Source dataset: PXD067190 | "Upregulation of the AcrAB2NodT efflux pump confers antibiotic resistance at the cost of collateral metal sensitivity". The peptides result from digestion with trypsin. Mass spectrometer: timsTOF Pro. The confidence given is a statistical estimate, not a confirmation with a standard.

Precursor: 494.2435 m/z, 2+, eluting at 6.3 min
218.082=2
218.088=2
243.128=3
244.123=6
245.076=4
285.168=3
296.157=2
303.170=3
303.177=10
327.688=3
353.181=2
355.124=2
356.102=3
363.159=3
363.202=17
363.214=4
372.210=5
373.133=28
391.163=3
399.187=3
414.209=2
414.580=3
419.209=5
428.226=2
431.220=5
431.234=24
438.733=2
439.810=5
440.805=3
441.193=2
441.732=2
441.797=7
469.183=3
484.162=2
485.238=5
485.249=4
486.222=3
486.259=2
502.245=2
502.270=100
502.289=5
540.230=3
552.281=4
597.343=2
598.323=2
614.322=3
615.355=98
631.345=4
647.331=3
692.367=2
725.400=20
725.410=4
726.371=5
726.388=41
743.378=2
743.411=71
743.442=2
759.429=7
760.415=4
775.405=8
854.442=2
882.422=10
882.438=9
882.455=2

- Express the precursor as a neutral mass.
  986.472 Da. Working: subtract the proton mass 1.00728 from the m/z, then multiply by 2.

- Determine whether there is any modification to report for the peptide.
  No, there is none to report.

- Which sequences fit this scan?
  DEQLAQQR
Confidence in the match: 0.99

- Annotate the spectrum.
  502.270 y4 | 615.355 y5 | 743.411 y6 | 726.388 y6-NH3 | 373.133 b3 | 431.234 y3 | 303.177 y2 | 485.238 precursor-H2O++ | 372.210 y6++ | 245.076 b2 | 485.249 y4-NH3 | 243.128 y4-NH3++ | 540.230 b5-NH3 | 486.222 b4 | 414.209 y3-NH3 | 598.323 y5-NH3 | 355.124 b3-H2O | 854.442 y7-H2O

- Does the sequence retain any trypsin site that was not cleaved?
  None were missed.